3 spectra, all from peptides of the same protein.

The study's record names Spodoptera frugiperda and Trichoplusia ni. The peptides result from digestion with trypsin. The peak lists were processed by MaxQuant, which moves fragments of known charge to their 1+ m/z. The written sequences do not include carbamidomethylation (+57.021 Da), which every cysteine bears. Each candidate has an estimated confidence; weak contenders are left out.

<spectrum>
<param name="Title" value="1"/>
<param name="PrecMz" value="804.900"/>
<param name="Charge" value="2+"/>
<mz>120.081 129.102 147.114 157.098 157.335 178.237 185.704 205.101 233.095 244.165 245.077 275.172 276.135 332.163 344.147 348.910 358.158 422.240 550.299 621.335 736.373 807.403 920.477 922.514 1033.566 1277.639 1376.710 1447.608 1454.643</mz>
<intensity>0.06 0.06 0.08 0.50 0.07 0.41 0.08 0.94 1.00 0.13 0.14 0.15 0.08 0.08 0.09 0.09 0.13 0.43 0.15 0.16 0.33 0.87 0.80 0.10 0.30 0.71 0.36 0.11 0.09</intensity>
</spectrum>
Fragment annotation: 120.081 imm(F), 129.102 y1-18, 147.114 y1, 205.101 a2, 233.095 b2, 245.077 internal-DE, 275.172 y2, 276.135 internal-QF, 332.163 b3, 344.147 internal-VDE, 358.158 internal-DEL, 422.240 y3, 550.299 y4, 621.335 y5, 736.373 y6, 807.403 y7, 920.477 y8, 1033.566 y9, 1277.639 y11, 1376.710 y12
Matches:
  TMVDELLADAQFQK | 0.99

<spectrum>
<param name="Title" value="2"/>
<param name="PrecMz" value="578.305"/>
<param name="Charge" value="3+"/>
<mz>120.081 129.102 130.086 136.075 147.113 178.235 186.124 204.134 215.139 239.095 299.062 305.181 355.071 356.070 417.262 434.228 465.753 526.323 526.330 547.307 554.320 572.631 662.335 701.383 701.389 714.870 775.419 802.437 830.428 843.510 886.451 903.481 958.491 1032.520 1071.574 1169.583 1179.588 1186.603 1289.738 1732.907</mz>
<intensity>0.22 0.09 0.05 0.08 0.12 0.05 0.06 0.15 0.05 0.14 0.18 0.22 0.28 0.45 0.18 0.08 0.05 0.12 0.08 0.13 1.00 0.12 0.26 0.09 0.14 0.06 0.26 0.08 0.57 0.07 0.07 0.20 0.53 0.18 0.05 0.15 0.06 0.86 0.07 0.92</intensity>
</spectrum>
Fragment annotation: 120.081 imm(F), 129.102 y1-18, 130.086 y1-17, 147.113 y1, 186.124 y2-18, 204.134 y2, 305.181 y3, 417.262 b3, 434.228 y4, 526.323 a4, 547.307 y5, 554.320 b4, 572.631 precursor-17^3, 662.335 y6, 701.389 b5, 714.870 b11^2, 775.419 y7, 802.437 a6, 830.428 b6, 886.451 y8-17, 903.481 y8, 958.491 b7, 1032.520 y9, 1071.574 b8, 1169.583 b9-17, 1179.588 y10, 1186.603 b9, 1732.907 precursor
Matches:
  RLFHFEQLDLETGK | 0.99

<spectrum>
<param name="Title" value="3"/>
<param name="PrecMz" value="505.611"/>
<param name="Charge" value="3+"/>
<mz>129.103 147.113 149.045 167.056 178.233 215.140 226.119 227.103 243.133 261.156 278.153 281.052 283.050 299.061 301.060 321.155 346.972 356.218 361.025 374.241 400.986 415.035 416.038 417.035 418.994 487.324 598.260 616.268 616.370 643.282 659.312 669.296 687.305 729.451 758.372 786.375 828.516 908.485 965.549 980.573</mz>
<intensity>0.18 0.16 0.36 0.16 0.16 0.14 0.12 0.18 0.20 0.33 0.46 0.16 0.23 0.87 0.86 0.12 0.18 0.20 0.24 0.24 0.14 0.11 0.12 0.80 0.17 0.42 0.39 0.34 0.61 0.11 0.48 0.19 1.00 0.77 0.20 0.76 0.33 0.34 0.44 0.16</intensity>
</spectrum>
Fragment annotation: 129.103 y1-18, 147.113 y1, 215.140 internal-LE-28, 243.133 internal-LE, 261.156 y2, 356.218 internal-LEL, 374.241 y3, 487.324 y4, 598.260 b5-18, 616.268 b5, 616.370 y5, 659.312 a6, 669.296 b6-18, 687.305 b6, 729.451 y6, 786.375 b7, 828.516 y7
Matches:
  EDRNTAVLELLNK | 0.99

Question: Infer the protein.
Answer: Deoxynucleotidyltransferase terminal-interacting protein 2 (LOC113494537, A0A7E5VK73, Trichoplusia ni).

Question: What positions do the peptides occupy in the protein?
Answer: EDRNTAVLELLNK (32-44), RLFHFEQLDLETGK (94-107), TMVDELLADAQFQK (230-243).

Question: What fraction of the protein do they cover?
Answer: 41 of 288 residues, which is 14%.